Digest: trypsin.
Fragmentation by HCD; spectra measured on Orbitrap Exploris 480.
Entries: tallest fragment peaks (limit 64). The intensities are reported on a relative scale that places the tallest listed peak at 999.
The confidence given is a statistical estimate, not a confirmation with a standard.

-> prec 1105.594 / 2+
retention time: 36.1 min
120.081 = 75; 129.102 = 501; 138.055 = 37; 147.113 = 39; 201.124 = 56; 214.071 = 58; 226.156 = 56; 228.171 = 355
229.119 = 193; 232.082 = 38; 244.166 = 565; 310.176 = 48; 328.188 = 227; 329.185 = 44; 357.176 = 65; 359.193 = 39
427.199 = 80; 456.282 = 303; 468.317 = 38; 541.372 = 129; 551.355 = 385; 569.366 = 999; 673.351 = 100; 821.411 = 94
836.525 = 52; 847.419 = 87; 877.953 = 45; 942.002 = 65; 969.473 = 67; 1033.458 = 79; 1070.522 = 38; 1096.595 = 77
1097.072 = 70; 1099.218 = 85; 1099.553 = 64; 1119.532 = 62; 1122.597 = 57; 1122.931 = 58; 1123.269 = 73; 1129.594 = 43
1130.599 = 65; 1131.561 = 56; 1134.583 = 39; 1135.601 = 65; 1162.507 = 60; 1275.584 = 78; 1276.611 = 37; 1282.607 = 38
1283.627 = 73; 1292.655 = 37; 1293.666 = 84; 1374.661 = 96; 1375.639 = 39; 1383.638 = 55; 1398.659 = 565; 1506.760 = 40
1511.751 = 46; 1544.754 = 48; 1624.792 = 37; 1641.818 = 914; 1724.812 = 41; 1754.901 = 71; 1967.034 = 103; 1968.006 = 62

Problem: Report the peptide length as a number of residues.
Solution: Peptide length = 20 residues.

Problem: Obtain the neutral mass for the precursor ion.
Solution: From (m/z − 1.00728) × 2 we get 2209.173 Da.

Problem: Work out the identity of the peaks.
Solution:
mz,ion
147.113,y1 +K
244.166,y2 +P
359.193,y3 +D
673.351,y6 +TNV
1033.458,y9 +NMD
1162.507,y10 +E
1275.584,y11 +L
1374.661,y12 +V
1544.754,y14 +GI
1641.818,y15 +P
821.411,y15++
1754.901,y16 +I
877.953,y16++
942.002,y17++ +K
229.119,b2 +EV
328.188,b3 +V
456.282,b4 +K
569.366,b5 +I
836.525,b8 +PGI
1967.034,b18
129.102,y1-H2O
226.156,y2-H2O
1624.792,y15-NH3
310.176,b3-H2O
551.355,b5-H2O
201.124,a2
541.372,a5
1096.595,prec-H2O++
1097.072,prec-NH3++
228.171,int VK
357.176,int LEN

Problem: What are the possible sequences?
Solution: EVVKIPGIVLENMDTNVDPK [99%]

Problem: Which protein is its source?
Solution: Endothelin-converting enzyme 1 (Celly_1578, F0RA58, Cellulophaga lytica), residues 38 to 57.

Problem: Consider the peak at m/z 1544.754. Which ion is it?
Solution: At m/z 1544.754: y14, corresponding to the last 14 residues (GIVLENMDTNVDPK), charge 1+.

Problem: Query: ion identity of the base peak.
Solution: That peak, m/z 569.366, is b5: the first 5 residues (EVVKI), charge 1+.

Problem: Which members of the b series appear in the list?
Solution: b2, b3, b4, b5, b8 and b18.